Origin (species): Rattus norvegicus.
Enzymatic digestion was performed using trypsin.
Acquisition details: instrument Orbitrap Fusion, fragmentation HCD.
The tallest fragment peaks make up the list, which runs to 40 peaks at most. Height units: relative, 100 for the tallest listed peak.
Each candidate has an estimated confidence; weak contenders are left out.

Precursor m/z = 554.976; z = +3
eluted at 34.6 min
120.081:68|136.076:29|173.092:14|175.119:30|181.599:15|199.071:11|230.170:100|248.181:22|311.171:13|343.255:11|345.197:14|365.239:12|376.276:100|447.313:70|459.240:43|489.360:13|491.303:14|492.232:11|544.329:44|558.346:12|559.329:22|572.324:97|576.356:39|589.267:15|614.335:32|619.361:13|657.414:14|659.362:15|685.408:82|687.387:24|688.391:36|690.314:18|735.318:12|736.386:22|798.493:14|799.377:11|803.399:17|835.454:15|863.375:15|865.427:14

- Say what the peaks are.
  * 376.276 = y1 +K(tmt)
* 447.313 = y2 +A
* 576.356 = y3 +E
* 736.386 = y4 +C(cam)
* 865.427 = y5 +E
* 345.197 = b1 +(tmt)-D
* 459.240 = b2 +N
* 572.324 = b3 +I
* 685.408 = b4 +L
* 798.493 = b5 +I
* 558.346 = y3-H2O
* 559.329 = y3-NH3
* 544.329 = a3
* 657.414 = a4
* 230.170 = tag ion

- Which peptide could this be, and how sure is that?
  (tmt)-DNILIEC(cam)EAK(tmt)
P(correct): 99%

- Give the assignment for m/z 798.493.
  For m/z 798.493, the assignment is b5: the first 5 residues (DNILI), charge 1+.

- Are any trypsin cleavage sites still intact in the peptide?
  No missed cleavages.

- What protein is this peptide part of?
  Neurofascin (Nfasc, P97685), residues 57 to 66.